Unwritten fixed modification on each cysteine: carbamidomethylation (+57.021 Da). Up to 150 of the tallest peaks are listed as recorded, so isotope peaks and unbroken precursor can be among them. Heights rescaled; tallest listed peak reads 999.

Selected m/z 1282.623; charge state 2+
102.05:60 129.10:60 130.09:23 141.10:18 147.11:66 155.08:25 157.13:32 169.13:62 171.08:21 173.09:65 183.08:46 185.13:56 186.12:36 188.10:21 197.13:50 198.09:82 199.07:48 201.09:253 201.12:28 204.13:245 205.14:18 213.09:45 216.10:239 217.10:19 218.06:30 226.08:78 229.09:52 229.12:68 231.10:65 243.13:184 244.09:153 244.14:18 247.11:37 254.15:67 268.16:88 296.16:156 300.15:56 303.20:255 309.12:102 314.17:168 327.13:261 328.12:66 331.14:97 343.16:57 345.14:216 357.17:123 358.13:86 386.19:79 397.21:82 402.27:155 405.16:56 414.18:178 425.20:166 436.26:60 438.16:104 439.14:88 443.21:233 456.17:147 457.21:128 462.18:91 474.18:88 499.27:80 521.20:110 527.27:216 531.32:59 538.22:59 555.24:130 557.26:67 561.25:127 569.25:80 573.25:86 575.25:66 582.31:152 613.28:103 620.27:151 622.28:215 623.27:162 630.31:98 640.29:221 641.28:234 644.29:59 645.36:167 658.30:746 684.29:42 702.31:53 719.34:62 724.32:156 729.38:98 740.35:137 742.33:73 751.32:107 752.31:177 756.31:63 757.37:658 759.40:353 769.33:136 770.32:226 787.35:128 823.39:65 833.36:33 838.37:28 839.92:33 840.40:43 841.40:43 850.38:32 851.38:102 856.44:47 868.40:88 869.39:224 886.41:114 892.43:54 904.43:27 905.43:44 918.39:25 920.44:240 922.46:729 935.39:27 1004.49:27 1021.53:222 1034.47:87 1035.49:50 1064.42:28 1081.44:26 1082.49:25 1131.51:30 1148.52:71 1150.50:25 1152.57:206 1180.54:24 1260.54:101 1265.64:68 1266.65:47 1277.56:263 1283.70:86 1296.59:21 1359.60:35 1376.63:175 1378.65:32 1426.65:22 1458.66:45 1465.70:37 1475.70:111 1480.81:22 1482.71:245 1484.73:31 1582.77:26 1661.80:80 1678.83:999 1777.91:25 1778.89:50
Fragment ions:
- y1, 147.11
- y2, 204.13
- y3, 303.20
- y4, 402.27
- y5, 531.32
- y6, 645.36
- y7, 759.40
- y8, 922.46
- y9, 1021.53
- y10, 1152.57
- y13, 1482.71
- y15, 1678.83
- y15(2+), 839.92
- y16, 1777.91
- y18(2+), 1004.49
- b2, 201.09
- b3, 314.17
- b4, 443.21
- b5, 557.26
- b6, 658.30
- b7, 787.35
- b8, 886.41
- y1-18, 129.10
- y1-17, 130.09
- y2-18, 186.12
- y8-17, 905.43
- y15-17, 1661.80
- b2-18, 183.08
- b3-18, 296.16
- b4-18, 425.20
- b6-18, 640.29
- b6-17, 641.28
- b7-18, 769.33
- b7-17, 770.32
- b8-18, 868.40
- b8-17, 869.39
- a1, 102.05
- a2, 173.09
- a6, 630.31
- AL-28 internal, 157.13
- VP-28 internal, 169.13
- AL internal, 185.13
- NT-28 internal, 188.10
- VP internal, 197.13
- NT-18 internal, 198.09
- EV-28 internal, 201.12
- TE-18 internal, 213.09
- NT internal, 216.10
- GC internal, 218.06
- EN-18 internal, 226.08
- NN internal, 229.09
- EV internal, 229.12
- TE internal, 231.10
- LE internal, 243.13
- EN internal, 244.09
- PVG internal, 254.15
- ENT-18 internal, 327.13
- GCL internal, 331.14
- NEV internal, 343.16
- ENT internal, 345.14
- LEN internal, 357.17
- CLM internal, 405.16
- PVGC internal, 414.18
- GCLM internal, 462.18
- ENTE internal, 474.18
- YNNE internal, 521.20
- PVGCL internal, 527.27
- y2+i, 205.14
- NT internal+i, 217.10
- LE internal+i, 244.14
First choice: EALENTEVPVGCLMVYNNEVVGK (confidence 99%)
Modifications: only the fixed ones | Formula: C110H178N28O38S2 | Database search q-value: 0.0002

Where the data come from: The proteins had been digested by trypsin. Instrument of acquisition: Orbitrap Fusion Lumos.